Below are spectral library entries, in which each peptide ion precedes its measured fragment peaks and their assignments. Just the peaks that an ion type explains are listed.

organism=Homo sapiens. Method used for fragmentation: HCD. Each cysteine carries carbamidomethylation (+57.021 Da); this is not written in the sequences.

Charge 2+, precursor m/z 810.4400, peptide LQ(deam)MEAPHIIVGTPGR
110.072/0.24 = immonium H
175.119/0.26 = y(1)
215.140/0.16 = a(2)
235.120/0.31 = internal-PH
243.134/0.45 = b(2)
261.091/0.13 = internal-Q(deam)M
332.127/0.18 = internal-MEA
374.176/0.12 = b(3)
475.281/0.17 = y(9)(2+)
487.264/0.29 = y(5)
523.810/0.39 = y(10)(2+)
559.330/0.16 = y(11)(2+)
586.333/0.34 = y(6)
689.370/0.30 = y(13)(2+)
699.417/0.49 = y(7)
801.423/0.15 = prec-H2O(2+)
808.366/0.16 = b(7)
812.509/0.18 = y(8)
903.448/0.24 = b(8)-H2O
921.456/0.13 = b(8)
1046.613/1.00 = y(10)
1117.651/0.19 = y(11)
Certainty: probable, 90%

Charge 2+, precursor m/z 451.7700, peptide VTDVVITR
158.093/0.04 = y(1)-NH3
173.129/0.38 = a(2)
175.120/0.36 = y(1)
183.113/0.07 = b(2)-H2O
187.109/0.08 = internal-DV-CO
201.124/0.25 = b(2)
215.103/0.05 = internal-DV
215.139/0.04 = internal-IT
217.082/0.09 = internal-TD
259.140/0.12 = y(2)-NH3
276.167/0.08 = y(2)
298.140/0.15 = b(3)-H2O
314.172/0.05 = internal-DVV
316.152/0.19 = b(3)
372.225/0.03 = y(3)-NH3
387.225/0.05 = a(4)
389.252/0.26 = y(3)
415.223/0.05 = b(4)
488.321/0.49 = y(4)
587.390/0.45 = y(5)
702.418/1.00 = y(6)
785.459/0.04 = y(7)-H2O
803.465/0.51 = y(7)
Certainty: confident, 99%